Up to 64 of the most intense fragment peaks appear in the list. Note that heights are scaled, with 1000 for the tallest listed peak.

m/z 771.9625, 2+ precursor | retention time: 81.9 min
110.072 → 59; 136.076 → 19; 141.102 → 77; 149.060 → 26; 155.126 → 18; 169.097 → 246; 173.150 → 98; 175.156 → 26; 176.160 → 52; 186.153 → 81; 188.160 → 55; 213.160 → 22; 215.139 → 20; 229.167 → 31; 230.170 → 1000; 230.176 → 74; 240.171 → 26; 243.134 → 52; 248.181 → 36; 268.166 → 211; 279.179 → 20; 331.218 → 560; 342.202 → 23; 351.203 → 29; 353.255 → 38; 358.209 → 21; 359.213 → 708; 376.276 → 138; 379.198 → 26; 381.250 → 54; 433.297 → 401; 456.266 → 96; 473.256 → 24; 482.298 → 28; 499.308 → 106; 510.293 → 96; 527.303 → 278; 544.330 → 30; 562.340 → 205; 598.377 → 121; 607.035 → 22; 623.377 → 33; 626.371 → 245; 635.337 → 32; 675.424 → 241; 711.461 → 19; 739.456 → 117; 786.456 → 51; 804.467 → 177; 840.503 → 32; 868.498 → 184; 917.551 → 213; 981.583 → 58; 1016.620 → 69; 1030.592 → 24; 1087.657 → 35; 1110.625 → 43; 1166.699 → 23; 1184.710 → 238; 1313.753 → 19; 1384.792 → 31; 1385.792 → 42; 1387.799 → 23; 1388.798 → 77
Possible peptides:
1. [+229.1629]-EPAVLELEGK[+229.1629] [99%]
Modified residues: a TMT 6/10/11-plex tag on the N-terminus and a TMT 6/10/11-plex tag on K10 | Chemical formula: C64[13C]8H121N13[15N]2O21 | Calculated mass: 1541.9071 Da | Mass error: +2.2 ppm | Cleavages seen: 9 of 9 | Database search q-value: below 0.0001 | Species: Homo sapiens | Observed mass: 1541.910 Da
Fragment assignments: 376.28 y(1); 433.30 y(2); 562.34 y(3); 675.42 y(4); 804.47 y(5); 917.55 y(6); 1016.62 y(7); 1087.66 y(8); 544.33 y(8)++; 1184.71 y(9); 359.21 b(1); 456.27 b(2); 527.30 b(3); 626.37 b(4); 739.46 b(5); 868.50 b(6); 981.58 b(7); 1110.63 b(8); 786.46 y(5)-H2O; 1166.70 y(9)-H2O; 331.22 a(1); 499.31 a(3); 598.38 a(4); 711.46 a(5); 840.50 a(6); 141.10 internal PA-CO; 169.10 internal PA; 213.16 internal VL; 215.14 internal LE-CO; 243.13 internal LE; 268.17 internal PAV; 342.20 internal VLE; 381.25 internal PAVL; 510.29 internal PAVLE; 623.38 internal PAVLEL; 230.17 intact tag

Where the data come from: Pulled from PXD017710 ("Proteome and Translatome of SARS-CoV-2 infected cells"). Species: Homo sapiens. Recorded for this sample: run type: fraction series; material: cells; fraction: 3. The protein sample was treated with trypsin for digestion. MS2 spectra: HCD, acquired on Q Exactive HF.